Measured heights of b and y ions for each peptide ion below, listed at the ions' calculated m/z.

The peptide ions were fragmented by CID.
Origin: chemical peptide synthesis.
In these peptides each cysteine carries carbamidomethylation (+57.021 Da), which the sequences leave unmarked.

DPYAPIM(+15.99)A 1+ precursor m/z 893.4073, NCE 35
350.174 2 y3
376.150 2 b3
447.227 100 y4
518.264 27 y5
544.240 4 b5
657.324 12 b6
681.328 7 y6
778.380 4 y7
804.360 22 b7

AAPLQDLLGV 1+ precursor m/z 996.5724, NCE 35
481.277 3 b5
596.304 6 b6
644.361 4 y6
709.388 19 b7
822.472 100 b8
854.498 59 y8
879.493 52 b9
925.535 3 y9

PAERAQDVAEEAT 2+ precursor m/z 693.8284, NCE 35
298.140 2 b3
320.145 2 y3
384.685 2 b7++
434.220 2 b8++
449.188 2 y4
454.241 2 b4
469.738 3 b9++
520.225 6 y5
525.278 5 b5
534.259 15 b10++
598.781 69 b11++
619.293 3 y6
634.299 100 b12++
645.302 1 y12++
653.337 8 b6
768.363 11 b7
867.432 27 b8
938.469 19 b9
1067.512 13 b10
1196.554 4 b11

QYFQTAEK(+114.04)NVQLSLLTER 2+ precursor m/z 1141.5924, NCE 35
405.209 27 y3
439.198 6 b3
518.293 32 y4
567.256 5 b4
631.377 27 y5
668.304 2 b5
707.904 2 y11++
718.409 100 y6
739.341 3 b6
772.426 2 y12++
807.944 7 y13++
826.407 2 b13++
831.493 58 y7
858.468 20 y14++
868.384 6 b7
922.497 4 y15++
939.491 3 b15++
959.552 94 y8
996.031 12 y16++
1058.620 35 y9
1077.563 4 y17++
1110.521 10 b8
1172.663 66 y10
1224.564 3 b9
1323.633 10 b10
1414.801 48 y11
1451.691 5 b11
1543.844 38 y12
1564.775 8 b12
1614.881 28 y13
1651.807 3 b13
1715.929 18 y14
1764.891 3 b14
1843.987 8 y15
1877.976 5 b15
1979.023 2 b16
1991.056 2 y16

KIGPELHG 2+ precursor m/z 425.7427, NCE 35
213.098 14 y2
242.186 11 b2
276.642 1 y5++
299.208 2 b3
326.182 21 y3
361.695 3 y7++
388.227 83 b7++
525.303 16 b5
552.278 9 y5
609.299 100 y6
638.387 19 b6
722.383 72 y7